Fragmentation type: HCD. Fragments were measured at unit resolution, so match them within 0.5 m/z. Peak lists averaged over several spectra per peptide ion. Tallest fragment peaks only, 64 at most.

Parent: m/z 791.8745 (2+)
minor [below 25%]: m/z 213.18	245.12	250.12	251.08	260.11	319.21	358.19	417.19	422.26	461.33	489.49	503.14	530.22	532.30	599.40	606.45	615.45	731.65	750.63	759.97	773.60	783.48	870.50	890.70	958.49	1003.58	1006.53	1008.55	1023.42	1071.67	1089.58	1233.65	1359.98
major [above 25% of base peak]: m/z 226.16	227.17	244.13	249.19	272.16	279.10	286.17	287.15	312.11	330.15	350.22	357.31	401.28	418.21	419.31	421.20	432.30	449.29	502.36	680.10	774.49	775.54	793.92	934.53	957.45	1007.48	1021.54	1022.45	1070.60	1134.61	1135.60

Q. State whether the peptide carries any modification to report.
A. Yes. Reportable: oxidation on M8.

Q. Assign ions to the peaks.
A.
401.28	y3 +PER
502.36	y4 +T
615.45	y5 +I
934.53	y8 +GM[Oxidation]D
1021.54	y9 +S
1134.61	y10 +I
1233.65	y11 +V
279.10	b2 +YD
350.22	b3 +A
449.29	b4 +V
286.17	y2-H2O
251.08	a2
1022.45	y9 iso1
1135.60	y10 iso1

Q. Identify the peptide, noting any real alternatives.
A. YDAVISGM[Oxidation]DITPER
Conf.: confident, 99%
Lower-ranked matches: none

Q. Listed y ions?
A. y3, y4, y5, y8, y9, y10 and y11.